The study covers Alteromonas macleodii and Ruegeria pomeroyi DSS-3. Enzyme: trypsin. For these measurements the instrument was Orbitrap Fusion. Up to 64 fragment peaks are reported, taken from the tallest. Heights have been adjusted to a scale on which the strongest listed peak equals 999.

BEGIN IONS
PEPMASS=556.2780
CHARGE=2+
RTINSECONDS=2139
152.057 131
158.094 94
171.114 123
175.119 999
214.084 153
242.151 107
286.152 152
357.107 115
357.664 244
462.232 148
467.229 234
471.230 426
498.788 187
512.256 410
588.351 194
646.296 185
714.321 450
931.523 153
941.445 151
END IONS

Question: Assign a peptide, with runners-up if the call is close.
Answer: GLAGVHDSAQ[Deamidated]R, highly likely

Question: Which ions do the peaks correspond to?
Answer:
158.094,y_1-17
171.114,b_2
175.119,y_1
242.151,b_3
286.152,y_2-18
357.664,y_6^2+
462.232,y_4
471.230,y_9^2+
714.321,y_6
941.445,y_9

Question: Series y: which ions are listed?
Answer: y1, y4, y6 and y9.